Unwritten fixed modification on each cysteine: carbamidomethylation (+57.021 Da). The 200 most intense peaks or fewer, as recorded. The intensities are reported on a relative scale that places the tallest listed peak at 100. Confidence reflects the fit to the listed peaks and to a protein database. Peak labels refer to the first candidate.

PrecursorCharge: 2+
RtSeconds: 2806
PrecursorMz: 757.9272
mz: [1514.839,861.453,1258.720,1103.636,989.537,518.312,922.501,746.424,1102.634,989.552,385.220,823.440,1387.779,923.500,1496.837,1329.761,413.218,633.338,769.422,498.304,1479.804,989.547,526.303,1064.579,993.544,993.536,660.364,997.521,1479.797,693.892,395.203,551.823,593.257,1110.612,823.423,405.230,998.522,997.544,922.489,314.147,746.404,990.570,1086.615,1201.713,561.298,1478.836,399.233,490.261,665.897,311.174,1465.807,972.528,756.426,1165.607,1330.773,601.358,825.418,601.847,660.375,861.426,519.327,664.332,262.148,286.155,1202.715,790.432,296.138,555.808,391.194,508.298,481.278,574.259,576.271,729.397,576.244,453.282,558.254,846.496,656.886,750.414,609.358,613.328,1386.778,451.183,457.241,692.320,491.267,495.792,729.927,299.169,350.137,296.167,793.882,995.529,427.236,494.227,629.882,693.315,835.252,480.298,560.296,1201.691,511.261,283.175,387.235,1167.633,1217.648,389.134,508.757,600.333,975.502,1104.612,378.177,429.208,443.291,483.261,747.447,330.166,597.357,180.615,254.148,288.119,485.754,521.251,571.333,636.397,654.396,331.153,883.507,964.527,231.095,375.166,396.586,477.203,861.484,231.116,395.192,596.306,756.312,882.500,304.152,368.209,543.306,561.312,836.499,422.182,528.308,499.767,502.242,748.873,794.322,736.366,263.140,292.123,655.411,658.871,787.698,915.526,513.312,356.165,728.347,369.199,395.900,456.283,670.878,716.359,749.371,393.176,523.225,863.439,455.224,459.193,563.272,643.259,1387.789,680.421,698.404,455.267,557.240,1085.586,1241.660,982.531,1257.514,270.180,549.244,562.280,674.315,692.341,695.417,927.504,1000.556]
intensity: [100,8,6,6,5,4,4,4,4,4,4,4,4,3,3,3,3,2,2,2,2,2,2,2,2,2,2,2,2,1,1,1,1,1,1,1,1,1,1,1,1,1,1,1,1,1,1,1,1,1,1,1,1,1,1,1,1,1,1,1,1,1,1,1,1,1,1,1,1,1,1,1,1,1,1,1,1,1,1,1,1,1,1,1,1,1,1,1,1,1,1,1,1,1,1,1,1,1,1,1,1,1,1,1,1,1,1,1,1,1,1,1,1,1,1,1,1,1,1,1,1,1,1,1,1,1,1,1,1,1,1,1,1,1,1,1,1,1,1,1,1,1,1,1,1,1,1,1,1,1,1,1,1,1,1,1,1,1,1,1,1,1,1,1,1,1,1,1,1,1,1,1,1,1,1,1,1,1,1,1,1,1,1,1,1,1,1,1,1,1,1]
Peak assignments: {"270.180": "internal-GVL", "296.138": "b5-H2O", "314.147": "b5", "385.220": "b9(2+)", "395.203": "b6-H2O", "405.230": "y3", "413.218": "b6", "456.283": "internal-VLKD", "490.261": "b11-H2O(2+)", "498.304": "a7", "508.298": "b7-H2O", "518.312": "y4", "526.303": "b7", "543.306": "y9-NH3(2+)", "551.823": "y9(2+)", "555.808": "b12(2+)", "601.358": "y10(2+)", "633.338": "y5", "654.396": "b8", "670.878": "b14(2+)", "693.892": "y13(2+)", "729.397": "y6-NH3", "746.424": "y6", "769.422": "b9", "861.453": "y7", "882.500": "b10", "883.507": "b10 iso1", "972.528": "y8-NH3", "989.547": "y8", "997.521": "b11", "998.522": "b11 iso1", "1085.586": "y9-NH3", "1102.634": "y9", "1110.612": "b12", "1201.691": "y10", "1241.660": "b13", "1258.720": "y11", "1329.761": "y12", "1330.773": "y12 iso1", "1386.778": "y13", "1387.789": "y13 iso1", "1514.839": "precursor"}
Ranking: {"GAGAGVLKDIDLMVR": "99%"}
Modified residues: none; Calculated mass: 1513.8286 Da; Explained intensity: 63%; Cleavages seen: 13 of 14; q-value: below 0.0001; Protein: tRNA-dihydrouridine synthase (dusB, A0A3M7L5S2); Neutral mass: 1513.840 Da

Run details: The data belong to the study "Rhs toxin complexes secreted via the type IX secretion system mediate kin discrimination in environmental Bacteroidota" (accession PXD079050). Material from Chryseobacterium nematophagum was analysed. Sample details: material: culture supernatant (secreted proteins); time: overnight culture; extract: TCA precipitation. Peptides were produced with trypsin as the protease. Data acquired on timsTOF HT.